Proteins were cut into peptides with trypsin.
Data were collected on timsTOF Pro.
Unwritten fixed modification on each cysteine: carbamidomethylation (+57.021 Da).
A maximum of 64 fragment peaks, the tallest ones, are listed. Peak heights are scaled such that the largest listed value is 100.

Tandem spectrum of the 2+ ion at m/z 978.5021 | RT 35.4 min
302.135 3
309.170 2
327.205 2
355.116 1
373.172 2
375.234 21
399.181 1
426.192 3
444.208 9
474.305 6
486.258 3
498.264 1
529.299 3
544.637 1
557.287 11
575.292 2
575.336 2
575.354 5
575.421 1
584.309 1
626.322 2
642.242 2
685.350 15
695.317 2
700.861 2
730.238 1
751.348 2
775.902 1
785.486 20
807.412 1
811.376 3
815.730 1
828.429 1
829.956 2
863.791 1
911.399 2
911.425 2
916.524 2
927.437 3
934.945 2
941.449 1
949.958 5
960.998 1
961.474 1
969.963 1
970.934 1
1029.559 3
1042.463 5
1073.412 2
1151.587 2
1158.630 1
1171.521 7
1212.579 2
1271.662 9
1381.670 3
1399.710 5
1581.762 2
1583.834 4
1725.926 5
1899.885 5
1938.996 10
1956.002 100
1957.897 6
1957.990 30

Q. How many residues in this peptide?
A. A total of 18 residues.

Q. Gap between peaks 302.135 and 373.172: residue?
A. Gap of 71.037 observed, consistent with residue mass 71.037 for alanine (A).

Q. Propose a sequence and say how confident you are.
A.
* TEAAALQNQDEPITVSIR [firm]

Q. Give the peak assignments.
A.
mz,ion
375.23,y_3
474.31,y_4
575.35,y_5
785.49,y_7
1029.56,y_9
1271.66,y_11
1399.71,y_12
1583.83,y_14
1725.93,y_16
302.14,b_3
373.17,b_4
444.21,b_5
557.29,b_6
685.35,b_7
927.44,b_9
1042.46,b_10
1171.52,b_11
1381.67,b_13
1581.76,b_15
426.19,b_5-H2O
529.30,a_6
1956.00,prec
327.21,internal-AAAL

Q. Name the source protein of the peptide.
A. TolR protein (tolR, A0A0H3CEM6), residues 64 to 81.

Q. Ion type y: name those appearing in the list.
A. y3, y4, y5, y7, y9, y11, y12, y14 and y16.